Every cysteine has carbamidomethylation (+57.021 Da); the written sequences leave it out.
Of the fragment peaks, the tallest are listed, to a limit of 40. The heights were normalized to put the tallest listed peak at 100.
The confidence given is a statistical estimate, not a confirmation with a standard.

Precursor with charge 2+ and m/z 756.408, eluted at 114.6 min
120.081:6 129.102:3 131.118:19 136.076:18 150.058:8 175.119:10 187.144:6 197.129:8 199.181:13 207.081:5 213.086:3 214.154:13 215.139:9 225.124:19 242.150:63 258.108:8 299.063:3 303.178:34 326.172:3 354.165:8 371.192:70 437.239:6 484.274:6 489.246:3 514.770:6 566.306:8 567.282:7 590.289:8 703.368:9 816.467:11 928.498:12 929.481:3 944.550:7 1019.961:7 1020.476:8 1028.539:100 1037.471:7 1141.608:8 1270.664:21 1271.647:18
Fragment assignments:
m/z 175.119: y1
m/z 303.178: y3
m/z 489.246: y5
m/z 590.289: y6
m/z 703.368: y7
m/z 816.467: y8
m/z 1028.539: y10
m/z 514.770: y10^2
m/z 1141.608: y11
m/z 1270.664: y12
m/z 242.150: b2
m/z 371.192: b3
m/z 484.274: b4
m/z 225.124: b2-17
m/z 354.165: b3-17
m/z 214.154: a2
m/z 187.144: int. LT-28
m/z 197.129: int. LT-18
m/z 213.086: int. PD
m/z 215.139: int. LT
m/z 258.108: int. QE
m/z 326.172: int. LPD
First choice: LQELPDLLTADGAR
P(correct): 99%
Could also be: -
PTMs: none | Elemental formula: C65H110N18O23 | Explained intensity: 73% | Backbone bonds with an ion: 9 of 13 | Measured neutral mass: 1510.801 Da

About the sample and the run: Protease used: trypsin. Run on Q Exactive HF, fragmented with HCD.